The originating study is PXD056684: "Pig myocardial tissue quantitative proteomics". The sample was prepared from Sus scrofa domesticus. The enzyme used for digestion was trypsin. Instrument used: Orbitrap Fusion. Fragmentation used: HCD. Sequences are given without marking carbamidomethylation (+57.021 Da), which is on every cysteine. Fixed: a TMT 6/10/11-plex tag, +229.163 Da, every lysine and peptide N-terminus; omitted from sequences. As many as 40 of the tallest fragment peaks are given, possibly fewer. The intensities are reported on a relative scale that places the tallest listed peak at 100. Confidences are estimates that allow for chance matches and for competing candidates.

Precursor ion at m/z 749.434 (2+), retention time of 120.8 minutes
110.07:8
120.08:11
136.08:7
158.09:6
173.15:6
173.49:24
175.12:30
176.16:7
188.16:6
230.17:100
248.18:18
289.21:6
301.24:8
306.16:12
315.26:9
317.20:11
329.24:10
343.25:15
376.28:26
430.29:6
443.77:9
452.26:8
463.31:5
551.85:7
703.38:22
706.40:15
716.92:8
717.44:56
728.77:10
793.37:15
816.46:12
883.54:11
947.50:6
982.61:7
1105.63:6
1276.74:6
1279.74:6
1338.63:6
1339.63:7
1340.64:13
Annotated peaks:
- 175.12: y1 +R
- 329.24: b1 +V
- 883.54: b6
- 982.61: b7 +V
- 158.09: y1-NH3
- 452.26: y4-CH4SO
- 301.24: a1
- 717.44: precursor-CH4SO^2
- 230.17: tag ion
Assignment: VAEILQVPPM[+15.9949]R
Certainty: highly likely
Runners-up: none found
Elemental formula: C64[13C]4H117N16[15N]O18S | Measured neutral mass: 1496.853 Da